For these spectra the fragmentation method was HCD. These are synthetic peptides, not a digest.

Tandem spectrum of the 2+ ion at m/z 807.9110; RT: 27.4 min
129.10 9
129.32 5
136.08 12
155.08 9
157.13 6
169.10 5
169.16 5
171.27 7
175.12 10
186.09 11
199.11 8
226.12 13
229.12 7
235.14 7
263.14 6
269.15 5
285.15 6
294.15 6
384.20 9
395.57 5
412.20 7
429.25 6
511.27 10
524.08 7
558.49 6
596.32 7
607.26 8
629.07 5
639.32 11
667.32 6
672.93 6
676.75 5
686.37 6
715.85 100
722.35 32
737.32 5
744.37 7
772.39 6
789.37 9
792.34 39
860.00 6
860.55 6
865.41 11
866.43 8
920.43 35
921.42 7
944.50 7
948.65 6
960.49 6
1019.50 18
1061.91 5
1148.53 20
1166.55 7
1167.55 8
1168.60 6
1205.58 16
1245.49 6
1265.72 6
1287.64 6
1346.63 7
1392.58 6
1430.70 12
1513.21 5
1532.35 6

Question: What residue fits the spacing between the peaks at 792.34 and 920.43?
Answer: With a residue mass of 128.09, lysine (K) matches the gap of 128.09.

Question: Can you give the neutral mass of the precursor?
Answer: Mass (neutral) 1613.807 Da, computed as (m/z − 1.00728) × 2.

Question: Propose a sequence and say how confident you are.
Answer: ALPGAWVKGQSAGGC(+57.02)R
Probability: 0.99
Competing matches: none found

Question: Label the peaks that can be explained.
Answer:
- a2, 157.13
- y1, 175.12
- int. AGG, 186.09
- int. PGA, 226.12
- int. PGAW, 412.20
- int. PGAWV, 511.27
- b6, 596.32
- y6, 607.26
- y13^2, 667.32
- y14^2, 715.85
- y15^2, 772.39
- y8, 792.34
- y9, 920.43
- y10, 1019.50
- y11, 1205.58
- y14, 1430.70

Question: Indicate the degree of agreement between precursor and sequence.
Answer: Theoretical m/z 807.9121; mass error -1.4 ppm.

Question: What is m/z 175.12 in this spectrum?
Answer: Ion: y1. m/z: 175.12. Corresponds to the last residue (R), charge 1+.